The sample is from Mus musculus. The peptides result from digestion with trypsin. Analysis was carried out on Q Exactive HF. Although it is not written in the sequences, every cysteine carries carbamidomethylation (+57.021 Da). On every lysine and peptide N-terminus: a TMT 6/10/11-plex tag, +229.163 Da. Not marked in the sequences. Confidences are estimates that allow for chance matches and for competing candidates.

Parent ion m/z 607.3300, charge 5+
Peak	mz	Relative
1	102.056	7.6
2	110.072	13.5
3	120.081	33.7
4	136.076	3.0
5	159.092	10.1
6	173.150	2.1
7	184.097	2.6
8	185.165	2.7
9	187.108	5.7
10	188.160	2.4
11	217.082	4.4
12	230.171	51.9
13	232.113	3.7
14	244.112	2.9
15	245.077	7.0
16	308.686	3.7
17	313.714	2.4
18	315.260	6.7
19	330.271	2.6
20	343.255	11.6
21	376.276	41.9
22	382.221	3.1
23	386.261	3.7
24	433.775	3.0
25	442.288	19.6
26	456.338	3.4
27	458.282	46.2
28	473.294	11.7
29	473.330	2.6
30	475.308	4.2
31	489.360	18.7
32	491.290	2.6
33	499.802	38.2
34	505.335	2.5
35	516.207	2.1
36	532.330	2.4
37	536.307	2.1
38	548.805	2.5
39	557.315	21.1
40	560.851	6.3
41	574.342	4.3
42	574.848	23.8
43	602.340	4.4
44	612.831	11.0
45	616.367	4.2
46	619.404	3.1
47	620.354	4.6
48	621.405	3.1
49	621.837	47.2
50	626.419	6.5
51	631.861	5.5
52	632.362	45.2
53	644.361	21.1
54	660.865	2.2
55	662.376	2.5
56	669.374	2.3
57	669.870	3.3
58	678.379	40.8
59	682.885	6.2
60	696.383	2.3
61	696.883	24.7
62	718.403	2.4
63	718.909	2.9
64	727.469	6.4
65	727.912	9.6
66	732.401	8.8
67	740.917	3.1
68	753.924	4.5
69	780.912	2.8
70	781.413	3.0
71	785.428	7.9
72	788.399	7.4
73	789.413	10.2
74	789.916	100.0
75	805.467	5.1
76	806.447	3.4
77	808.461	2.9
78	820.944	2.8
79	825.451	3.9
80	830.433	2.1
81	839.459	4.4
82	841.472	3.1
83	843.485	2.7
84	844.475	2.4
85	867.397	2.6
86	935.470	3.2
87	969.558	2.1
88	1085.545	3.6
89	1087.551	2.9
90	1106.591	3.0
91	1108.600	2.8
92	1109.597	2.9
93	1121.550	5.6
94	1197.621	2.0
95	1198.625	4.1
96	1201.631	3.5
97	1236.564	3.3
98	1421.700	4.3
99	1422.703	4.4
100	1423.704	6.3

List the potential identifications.
  IDWFKDEADVLEDDRTHIK - 90%

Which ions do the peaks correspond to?
789.916 b(9)++; 230.171 cleaved tag; 621.837 y(8)++; 458.282 b(2); 632.362 b(6)++; 376.276 y(1); 678.379 y(9)++; 499.802 y(6)++; 120.081 Imm-F; 696.883 b(7)++; 574.848 b(5)++; 644.361 b(3); 557.315 y(7)++; 442.288 y(5)++; 489.360 y(2); 110.072 Imm-H; 473.294 internal KD; 343.255 b(1); 612.831 y(8)-H2O++; 159.092 Imm-W; 727.912 y(10)++; 732.401 b(8)++; 785.428 y(11)++; 102.056 Imm-E; 245.077 internal DE; 315.260 a(1); 626.419 y(3); 727.469 y(4); 602.340 internal KDE; 217.082 internal DE-CO; 616.367 a(3); 806.447 internal DWFK; 669.870 y(9)-NH3++; 781.413 b(9)-H2O++ isotope; 433.775 y(5)-NH3++; 718.909 y(10)-H2O++; 820.944 y(12)++; 780.912 b(9)-H2O++; 491.290 y(6)-NH3++; 548.805 y(7)-NH3++; 505.335 internal FK; 313.714 y(3)++; 669.374 y(9)-H2O++; 516.207 internal EDDR

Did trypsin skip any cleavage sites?
Yes, 2; the enzyme did not cut after K5 and R15.

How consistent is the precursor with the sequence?
We calculate m/z 607.3317, so the error is -2.9 ppm.

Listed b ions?
b1, b2, b3, b5, b6, b7, b8 and b9.